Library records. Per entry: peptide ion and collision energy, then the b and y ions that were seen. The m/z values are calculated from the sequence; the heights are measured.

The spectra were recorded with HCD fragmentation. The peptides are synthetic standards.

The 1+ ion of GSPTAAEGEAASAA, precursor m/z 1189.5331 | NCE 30
1. 414.198 / 61 (b5)
2. 485.235 / 77 (b6)
3. 576.262 / 20 (y7)
4. 614.278 / 78 (b7)
5. 671.299 / 28 (b8)
6. 705.305 / 22 (y8)
7. 800.342 / 74 (b9)
8. 871.379 / 100 (b10)
9. 942.416 / 74 (b11)
10. 1029.448 / 23 (b12)
11. 1045.480 / 45 (y12)

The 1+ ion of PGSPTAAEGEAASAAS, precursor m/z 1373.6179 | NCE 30
1. 242.114 / 36 (b3)
2. 339.166 / 32 (b4)
3. 511.251 / 56 (b6)
4. 582.288 / 79 (b7)
5. 711.331 / 72 (b8)
6. 768.352 / 53 (b9)
7. 897.395 / 93 (b10)
8. 968.432 / 100 (b11)
9. 1039.469 / 95 (b12)
10. 1268.575 / 37 (b15)

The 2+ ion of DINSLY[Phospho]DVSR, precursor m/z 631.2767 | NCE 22
1. 175.119 / 6 (y1)
2. 229.118 / 33 (b2)
3. 262.151 / 9 (y2)
4. 343.161 / 31 (b3)
5. 361.219 / 2 (y3)
6. 416.684 / 1 (y6²⁺)
7. 430.193 / 18 (b4)
8. 460.200 / 6 (y7²⁺)
9. 476.246 / 10 (y4)
10. 517.221 / 100 (y8²⁺)
11. 543.277 / 7 (b5)
12. 573.763 / 4 (y9²⁺)
13. 719.276 / 83 (y5)
14. 786.307 / 2 (b6)
15. 832.360 / 36 (y6)
16. 919.392 / 62 (y7)
17. 1000.402 / 3 (b8)
18. 1033.435 / 51 (y8)
19. 1087.434 / 2 (b9)

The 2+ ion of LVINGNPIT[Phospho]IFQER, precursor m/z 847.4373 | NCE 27
1. 175.119 / 11 (y1)
2. 213.160 / 39 (b2)
3. 304.162 / 14 (y2)
4. 326.244 / 10 (b3)
5. 432.220 / 23 (y3)
6. 440.287 / 7 (b4)
7. 497.308 / 7 (b5)
8. 542.265 / 15 (y8²⁺)
9. 579.289 / 61 (y4)
10. 611.351 / 20 (b6)
11. 684.819 / 8 (y11²⁺)
12. 692.373 / 38 (y5)
13. 741.361 / 30 (y12²⁺)
14. 821.488 / 6 (b8)
15. 873.387 / 16 (y6)
16. 1083.523 / 100 (y8)
17. 1197.566 / 9 (y9)
18. 1254.588 / 26 (y10)
19. 1368.631 / 21 (y11)
20. 1481.715 / 14 (y12)